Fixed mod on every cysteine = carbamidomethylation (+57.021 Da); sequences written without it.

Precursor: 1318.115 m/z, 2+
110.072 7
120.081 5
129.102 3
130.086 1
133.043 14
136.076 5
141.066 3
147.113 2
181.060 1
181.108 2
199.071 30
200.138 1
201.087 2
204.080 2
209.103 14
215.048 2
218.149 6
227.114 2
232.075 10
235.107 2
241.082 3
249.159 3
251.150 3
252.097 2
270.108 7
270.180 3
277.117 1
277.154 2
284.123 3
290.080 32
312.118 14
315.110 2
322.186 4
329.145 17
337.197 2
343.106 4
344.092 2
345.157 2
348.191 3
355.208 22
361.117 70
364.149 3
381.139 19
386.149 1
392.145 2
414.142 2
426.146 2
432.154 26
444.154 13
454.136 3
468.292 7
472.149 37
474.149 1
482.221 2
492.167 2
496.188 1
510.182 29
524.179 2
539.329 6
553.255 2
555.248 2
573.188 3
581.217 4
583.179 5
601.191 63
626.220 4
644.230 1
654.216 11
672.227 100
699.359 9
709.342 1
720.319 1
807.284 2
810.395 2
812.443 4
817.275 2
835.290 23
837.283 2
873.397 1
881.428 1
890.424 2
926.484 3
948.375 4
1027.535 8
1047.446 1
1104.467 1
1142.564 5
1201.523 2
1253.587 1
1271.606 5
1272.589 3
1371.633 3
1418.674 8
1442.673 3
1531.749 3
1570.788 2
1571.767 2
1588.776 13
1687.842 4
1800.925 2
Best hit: (-17.03)-QEACEAYLVGLFEDTNLCAIHAK - 0.99
Theoretical neutral mass: 2634.2094 Da | Explained intensity: 79% | Species: Homo sapiens
Matched peaks: 110.072 [imm. H], 120.081 [imm. F], 129.102 [y1-H2O], 130.086 [y1-NH3], 133.043 [imm. C(cam)], 136.076 [imm. Y], 147.113 [y1], 181.108 [internal-HA-CO], 200.138 [y2-H2O], 201.087 [internal-EA], 204.080 [internal-AC-CO], 209.103 [internal-HA], 218.149 [y2], 232.075 [internal-AC], 235.107 [internal-AY], 241.082 [b2], 249.159 [internal-YL-CO], 251.150 [internal-IH], 270.180 [internal-LVG], 277.117 [internal-FE], 277.154 [internal-YL], 284.123 [a3], 290.080 [internal-CE], 312.118 [b3], 322.186 [internal-AIH], 337.197 [y3-H2O], 343.106 [internal-EAC-H2O], 345.157 [internal-LCA], 348.191 [internal-AYL], 355.208 [y3], 361.117 [internal-EAC], 364.149 [internal-EAY], 392.145 [internal-FED], 432.154 [internal-ACEA], 444.154 [a4], 454.136 [b4-H2O], 468.292 [y4], 472.149 [b4], 524.179 [internal-CEAY], 539.329 [y5], 583.179 [b5-H2O], 601.191 [b5], 644.230 [a6], 654.216 [b6-H2O], 672.227 [b6], 699.359 [y6], 812.443 [y7], 817.275 [b7-H2O], 835.290 [b7], 926.484 [y8], 948.375 [b8], 1027.535 [y9], 1047.446 [b9], 1104.467 [b10], 1142.564 [y10], 1253.587 [y11-H2O], 1271.606 [y11], 1418.674 [y12], 1531.749 [y13], 1588.776 [y14], 1687.842 [y15], 1800.925 [y16]

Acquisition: Species of origin: Homo sapiens. Recorded for this sample: material: peripheral blood mononuclear cells; treatment: untreated control; extract: nuclear proteins; method: Q Exactive LC-MS/MS. The experiment used HCD for fragmentation.